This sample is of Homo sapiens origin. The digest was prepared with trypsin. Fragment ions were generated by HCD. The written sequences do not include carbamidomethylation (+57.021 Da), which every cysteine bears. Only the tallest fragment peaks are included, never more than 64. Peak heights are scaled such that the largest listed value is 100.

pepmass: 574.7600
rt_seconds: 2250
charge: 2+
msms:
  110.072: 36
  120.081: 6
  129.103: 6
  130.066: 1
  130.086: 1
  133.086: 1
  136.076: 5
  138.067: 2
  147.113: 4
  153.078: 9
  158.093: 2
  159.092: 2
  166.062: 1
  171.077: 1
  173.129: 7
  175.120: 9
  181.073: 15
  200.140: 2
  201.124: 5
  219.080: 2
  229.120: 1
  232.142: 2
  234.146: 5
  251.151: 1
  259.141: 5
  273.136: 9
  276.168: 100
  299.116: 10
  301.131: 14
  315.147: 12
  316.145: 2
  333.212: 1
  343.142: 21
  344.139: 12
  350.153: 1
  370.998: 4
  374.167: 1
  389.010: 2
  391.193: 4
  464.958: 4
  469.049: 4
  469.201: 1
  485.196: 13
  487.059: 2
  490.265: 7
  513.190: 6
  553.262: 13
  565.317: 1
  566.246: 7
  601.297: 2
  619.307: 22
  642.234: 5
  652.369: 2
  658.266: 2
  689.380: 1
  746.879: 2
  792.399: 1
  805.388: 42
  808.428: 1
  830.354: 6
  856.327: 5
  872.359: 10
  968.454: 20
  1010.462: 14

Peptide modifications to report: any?
Yes, list carbamylation on the N-terminus.

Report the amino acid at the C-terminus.
Arginine, written R.

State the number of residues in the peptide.
8 residues.

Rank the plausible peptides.
(carb)-HYWEVDTR, almost certain

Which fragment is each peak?
y1 175.120
y2 276.168
y3 391.193
y4 490.265
y5 619.307
y6 805.388
y7 968.454
b1 181.073
b2 344.139
y1-NH3 158.093
y2-NH3 259.141
y3-NH3 374.167
y5-H2O 601.297
a1 153.078
a2 316.145
prec-NH3 2+ 566.246
internal EV-CO 201.124
internal EV 229.120
internal YW 350.153
Imm-H 110.072
Imm-Y 136.076
Imm-W 159.092

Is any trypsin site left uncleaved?
Zero.

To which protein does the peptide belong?
E3 ubiquitin-protein ligase RNF135 (RNF135, Q8IUD6), residues 313 to 320.

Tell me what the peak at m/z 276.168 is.
The peak at m/z 276.168 belongs to y2, i.e. the last 2 residues (TR), charge 1+.